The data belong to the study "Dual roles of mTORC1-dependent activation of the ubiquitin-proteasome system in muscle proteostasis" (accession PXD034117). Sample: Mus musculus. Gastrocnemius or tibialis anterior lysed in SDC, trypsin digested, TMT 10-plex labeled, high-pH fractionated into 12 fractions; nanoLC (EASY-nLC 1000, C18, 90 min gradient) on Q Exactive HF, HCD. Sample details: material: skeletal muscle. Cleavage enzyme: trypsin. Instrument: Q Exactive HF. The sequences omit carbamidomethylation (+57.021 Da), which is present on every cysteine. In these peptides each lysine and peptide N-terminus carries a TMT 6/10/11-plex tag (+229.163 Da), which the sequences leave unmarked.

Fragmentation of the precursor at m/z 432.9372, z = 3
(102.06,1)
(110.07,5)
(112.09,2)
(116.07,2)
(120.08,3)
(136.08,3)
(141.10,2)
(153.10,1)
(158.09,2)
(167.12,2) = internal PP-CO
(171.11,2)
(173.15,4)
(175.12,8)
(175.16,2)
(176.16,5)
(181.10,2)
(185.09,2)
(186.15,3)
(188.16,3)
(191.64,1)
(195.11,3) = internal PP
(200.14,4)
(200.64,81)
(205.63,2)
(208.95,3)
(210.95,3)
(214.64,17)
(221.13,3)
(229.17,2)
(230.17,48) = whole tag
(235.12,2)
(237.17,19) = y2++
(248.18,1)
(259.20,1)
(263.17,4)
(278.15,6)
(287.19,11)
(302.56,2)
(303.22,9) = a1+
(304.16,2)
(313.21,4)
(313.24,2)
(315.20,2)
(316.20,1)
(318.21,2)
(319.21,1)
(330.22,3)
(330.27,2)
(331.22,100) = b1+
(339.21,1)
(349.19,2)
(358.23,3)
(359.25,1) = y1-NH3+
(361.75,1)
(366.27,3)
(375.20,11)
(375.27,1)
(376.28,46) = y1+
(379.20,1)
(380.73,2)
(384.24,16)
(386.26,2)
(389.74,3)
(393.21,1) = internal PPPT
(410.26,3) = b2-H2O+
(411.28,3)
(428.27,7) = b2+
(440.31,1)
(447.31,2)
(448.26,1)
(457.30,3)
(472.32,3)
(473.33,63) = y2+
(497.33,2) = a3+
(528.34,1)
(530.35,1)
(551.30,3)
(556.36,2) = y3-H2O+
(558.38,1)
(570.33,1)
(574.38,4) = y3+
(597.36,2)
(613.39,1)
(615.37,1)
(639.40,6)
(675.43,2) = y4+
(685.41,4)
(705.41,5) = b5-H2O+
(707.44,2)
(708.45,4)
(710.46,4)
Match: TPPPTTPK - 99%
Modifications: only the fixed ones; Calculated monoisotopic mass: 1295.7855 Da; Error: +3.3 ppm; Explained intensity: 51%; Bonds covered: 6 of 7; From protein: Synaptopodin 2-like protein (Synpo2l, Q8BWB1); Protein positions: 710-717; Order not shown by the fragments: none